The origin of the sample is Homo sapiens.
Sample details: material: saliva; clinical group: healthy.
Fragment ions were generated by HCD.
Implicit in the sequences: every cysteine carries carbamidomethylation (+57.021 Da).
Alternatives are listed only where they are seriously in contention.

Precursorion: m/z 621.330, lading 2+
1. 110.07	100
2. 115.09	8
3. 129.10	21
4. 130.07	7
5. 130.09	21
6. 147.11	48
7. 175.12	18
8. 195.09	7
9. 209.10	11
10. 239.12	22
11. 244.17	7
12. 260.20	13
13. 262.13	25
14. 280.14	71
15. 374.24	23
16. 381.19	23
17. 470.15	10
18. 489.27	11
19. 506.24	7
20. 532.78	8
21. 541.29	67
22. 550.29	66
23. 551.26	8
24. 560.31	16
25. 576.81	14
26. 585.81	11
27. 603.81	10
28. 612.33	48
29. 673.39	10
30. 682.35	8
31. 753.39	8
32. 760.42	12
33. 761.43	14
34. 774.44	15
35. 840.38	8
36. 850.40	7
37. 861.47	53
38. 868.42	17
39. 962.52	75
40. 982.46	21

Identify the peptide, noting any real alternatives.
AAHTSTLADNIK (confidence 99%)

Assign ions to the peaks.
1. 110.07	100 [immonium H]
2. 115.09	8 [a2]
3. 129.10	21 [y1-H2O]
4. 130.07	7 [n/a]
5. 130.09	21 [y1-NH3]
6. 147.11	48 [y1]
7. 175.12	18 [n/a]
8. 195.09	7 [n/a]
9. 209.10	11 [internal-AH]
10. 239.12	22 [internal-HT]
11. 244.17	7 [n/a]
12. 260.20	13 [y2]
13. 262.13	25 [b3-H2O]
14. 280.14	71 [b3]
15. 374.24	23 [y3]
16. 381.19	23 [b4]
17. 470.15	10 [n/a]
18. 489.27	11 [y4]
19. 506.24	7 [n/a]
20. 532.78	8 [n/a]
21. 541.29	67 [y10-H2O²⁺]
22. 550.29	66 [y10²⁺]
23. 551.26	8 [b6-H2O]
24. 560.31	16 [y5]
25. 576.81	14 [y11-H2O²⁺]
26. 585.81	11 [y11²⁺]
27. 603.81	10 [n/a]
28. 612.33	48 [precursor-H2O²⁺]
29. 673.39	10 [y6]
30. 682.35	8 [b7]
31. 753.39	8 [b8]
32. 760.42	12 [n/a]
33. 761.43	14 [n/a]
34. 774.44	15 [y7]
35. 840.38	8 [n/a]
36. 850.40	7 [b9-H2O]
37. 861.47	53 [y8]
38. 868.42	17 [b9]
39. 962.52	75 [y9]
40. 982.46	21 [b10]

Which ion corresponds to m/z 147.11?
m/z 147.11 is y1: the last residue (K), charge 1+.

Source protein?
Protein LEG1 homolog (LEG1, Q6P5S2), residues 209 to 220.

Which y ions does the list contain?
y1, y2, y3, y4, y5, y6, y7, y8, y9, y10 and y11.

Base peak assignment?
The m/z 110.07 peak is immonium H, meaning the immonium ion of histidine.